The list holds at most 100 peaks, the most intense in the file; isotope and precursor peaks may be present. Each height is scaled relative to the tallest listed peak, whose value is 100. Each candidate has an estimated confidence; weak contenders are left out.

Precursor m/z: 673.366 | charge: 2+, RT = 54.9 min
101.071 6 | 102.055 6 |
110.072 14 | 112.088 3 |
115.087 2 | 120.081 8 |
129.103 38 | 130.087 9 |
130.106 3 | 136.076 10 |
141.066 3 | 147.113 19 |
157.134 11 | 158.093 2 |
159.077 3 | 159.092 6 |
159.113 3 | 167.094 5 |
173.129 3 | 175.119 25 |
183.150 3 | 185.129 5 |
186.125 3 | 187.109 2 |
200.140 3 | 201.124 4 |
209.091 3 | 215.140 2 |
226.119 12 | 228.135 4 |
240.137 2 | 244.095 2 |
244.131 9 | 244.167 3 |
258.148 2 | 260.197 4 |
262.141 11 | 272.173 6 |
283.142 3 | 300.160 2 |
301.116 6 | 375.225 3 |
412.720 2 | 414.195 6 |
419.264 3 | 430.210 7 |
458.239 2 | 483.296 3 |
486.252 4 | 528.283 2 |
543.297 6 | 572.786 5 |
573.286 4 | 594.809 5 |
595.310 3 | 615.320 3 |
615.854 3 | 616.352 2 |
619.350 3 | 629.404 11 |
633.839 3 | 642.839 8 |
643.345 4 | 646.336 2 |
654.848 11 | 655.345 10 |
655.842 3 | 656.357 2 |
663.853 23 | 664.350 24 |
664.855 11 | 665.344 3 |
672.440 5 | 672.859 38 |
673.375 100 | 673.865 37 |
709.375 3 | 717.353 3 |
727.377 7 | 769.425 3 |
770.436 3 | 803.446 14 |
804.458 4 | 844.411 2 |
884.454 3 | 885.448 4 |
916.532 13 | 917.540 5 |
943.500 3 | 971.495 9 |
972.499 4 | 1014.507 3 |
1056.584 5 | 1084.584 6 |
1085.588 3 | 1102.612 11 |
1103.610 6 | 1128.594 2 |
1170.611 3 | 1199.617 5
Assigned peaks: 147.11 = y1, 419.26 = y4, 629.40 = y6, 803.45 = y7, 916.53 = y8, 1102.61 = y9, 615.85 = y10++, 244.13 = b2, 430.21 = b3, 543.30 = b4, 717.35 = b5, 1014.51 = b8, 1199.62 = b10, 129.10 = y1-H2O, 130.09 = y1-NH3, 1084.58 = y9-H2O, 226.12 = b2-H2O, 664.35 = p-H2O++, 673.38 = p++, 240.14 = int. LSG-H2O, 258.15 = int. LSG, 483.30 = int. PLSGK, 159.09 = W immonium, 130.11 = y1-H2O isotope, 616.35 = y10++ isotope, 664.86 = p-H2O++ isotope, 917.54 = y8 isotope, 1085.59 = y9-H2O isotope, 1103.61 = y9 isotope
Proposed sequence: DKWLC(pam)PLSGKK 90%
PTMs: propionamide on C5; Theoretical neutral mass: 1344.7224 Da; Explained intensity: 45%; Backbone bonds with an ion: 8 of 10; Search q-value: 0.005; Species: Homo sapiens

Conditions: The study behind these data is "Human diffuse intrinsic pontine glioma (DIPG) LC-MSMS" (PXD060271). The sample material stems from Homo sapiens. Sample conditions: material: cells; extract: anti-Flag immunoprecipitation. Peptides were generated by digestion with trypsin. Precursors were fragmented using HCD; instrument: Q Exactive HF.